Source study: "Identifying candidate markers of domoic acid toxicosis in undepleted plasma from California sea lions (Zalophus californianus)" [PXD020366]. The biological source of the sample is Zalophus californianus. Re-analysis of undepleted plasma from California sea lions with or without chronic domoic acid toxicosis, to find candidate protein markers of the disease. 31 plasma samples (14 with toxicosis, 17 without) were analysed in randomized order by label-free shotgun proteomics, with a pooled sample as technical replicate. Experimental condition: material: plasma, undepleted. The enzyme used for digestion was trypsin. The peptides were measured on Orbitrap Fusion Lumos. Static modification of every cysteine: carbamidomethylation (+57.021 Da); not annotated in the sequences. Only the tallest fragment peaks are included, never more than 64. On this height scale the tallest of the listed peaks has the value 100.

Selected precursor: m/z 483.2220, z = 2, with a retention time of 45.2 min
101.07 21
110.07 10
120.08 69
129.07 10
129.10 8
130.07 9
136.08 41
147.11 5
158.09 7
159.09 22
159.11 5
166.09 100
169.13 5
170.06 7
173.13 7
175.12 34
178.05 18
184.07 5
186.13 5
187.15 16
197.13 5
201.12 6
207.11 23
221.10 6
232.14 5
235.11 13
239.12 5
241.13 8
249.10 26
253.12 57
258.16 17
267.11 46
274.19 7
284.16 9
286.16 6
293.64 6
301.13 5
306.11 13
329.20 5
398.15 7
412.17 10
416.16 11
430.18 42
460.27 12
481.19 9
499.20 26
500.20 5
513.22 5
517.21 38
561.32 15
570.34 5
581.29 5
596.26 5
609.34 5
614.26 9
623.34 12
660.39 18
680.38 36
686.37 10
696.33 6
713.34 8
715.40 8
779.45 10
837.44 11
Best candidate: EHYSPVSF
ID confidence: 99%
PTMs: none | Formula: C45H60N10O14 | Calculated monoisotopic mass: 964.4290 Da | Intensity explained: 53% | Bonds covered: 6 of 7 | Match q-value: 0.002 | Protein match: Lipopolysaccharide-binding protein (LOC113937934, A0A6J2FBL2) | Organism: Zalophus californianus | Neutral mass: 964.429 Da | Peptide ends: one end was not made by the enzyme | Order not shown by the fragments: E1-H2
Interpreted peaks: 110.07 (H immonium) | 120.08 (F immonium) | 136.08 (Y immonium) | 166.09 (y1) | 169.13 (int(PV-CO)) | 197.13 (int(PV)) | 235.11 (y2-H2O) | 239.12 (a2) | 249.10 (b2-H2O) | 253.12 (y2) | 267.11 (b2) | 284.16 (int(SPV)) | 301.13 (int(HY)) | 412.17 (b3-H2O) | 430.18 (b3) | 499.20 (b4-H2O) | 517.21 (b4) | 596.26 (b5-H2O) | 614.26 (b5) | 713.34 (b6)